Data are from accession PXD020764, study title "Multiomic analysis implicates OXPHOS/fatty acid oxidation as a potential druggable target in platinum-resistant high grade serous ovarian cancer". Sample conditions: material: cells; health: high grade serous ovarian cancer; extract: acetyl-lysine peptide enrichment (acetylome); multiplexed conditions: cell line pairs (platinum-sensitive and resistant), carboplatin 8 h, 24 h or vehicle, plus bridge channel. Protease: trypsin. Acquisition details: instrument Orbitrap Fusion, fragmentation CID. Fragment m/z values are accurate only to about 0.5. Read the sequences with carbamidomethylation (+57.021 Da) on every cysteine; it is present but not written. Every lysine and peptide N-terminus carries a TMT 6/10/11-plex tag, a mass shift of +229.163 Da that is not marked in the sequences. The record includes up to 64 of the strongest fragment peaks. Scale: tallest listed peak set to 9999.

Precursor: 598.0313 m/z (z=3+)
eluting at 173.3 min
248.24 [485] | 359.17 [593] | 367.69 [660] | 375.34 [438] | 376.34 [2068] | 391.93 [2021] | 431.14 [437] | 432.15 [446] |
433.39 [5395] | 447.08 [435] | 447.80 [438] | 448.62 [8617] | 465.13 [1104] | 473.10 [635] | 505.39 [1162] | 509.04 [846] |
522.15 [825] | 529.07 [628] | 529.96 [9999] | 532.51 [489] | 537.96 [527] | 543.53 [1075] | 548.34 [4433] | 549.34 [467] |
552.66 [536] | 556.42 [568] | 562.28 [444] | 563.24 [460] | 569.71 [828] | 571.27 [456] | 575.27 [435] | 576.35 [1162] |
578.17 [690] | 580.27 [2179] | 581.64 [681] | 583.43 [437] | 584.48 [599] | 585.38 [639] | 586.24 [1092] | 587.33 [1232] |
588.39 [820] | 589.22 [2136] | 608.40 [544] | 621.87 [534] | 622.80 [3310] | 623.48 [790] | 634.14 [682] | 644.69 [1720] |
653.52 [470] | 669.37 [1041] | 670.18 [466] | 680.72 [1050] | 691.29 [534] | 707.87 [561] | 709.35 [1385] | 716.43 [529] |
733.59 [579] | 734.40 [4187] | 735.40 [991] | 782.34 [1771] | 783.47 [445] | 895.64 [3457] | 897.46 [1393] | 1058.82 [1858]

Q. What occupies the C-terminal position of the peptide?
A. Lysine [K].

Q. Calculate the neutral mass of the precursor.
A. That works out to 1791.072 Da: (m/z − 1.00728) × 3.

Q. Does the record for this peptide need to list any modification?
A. The answer is no.

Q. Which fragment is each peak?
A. y1 at 376.34, y2 at 433.39, y3 at 548.34, y4 at 734.40, y5 at 897.46, y7++ at 562.28, b5 at 669.37, b6 at 782.34, b6++ at 391.93, b7 at 895.64, b7++ at 448.62, b8 at 1058.82, b8++ at 529.96, b9++ at 622.80, b10++ at 680.72, b11++ at 709.35, y4-H2O at 716.43, y3 isotope at 549.34, b5 isotope at 670.18, y4 isotope at 735.40, b6 isotope at 783.47

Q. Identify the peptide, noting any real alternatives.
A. GLVAVLLYWDGK
Match probability: 0.99

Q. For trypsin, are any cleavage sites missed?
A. No, none.

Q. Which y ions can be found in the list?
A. y1, y2, y3, y4, y5 and y7.

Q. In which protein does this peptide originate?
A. Nuclear pore complex protein Nup205 (NUP205, Q92621), residues 128 to 139.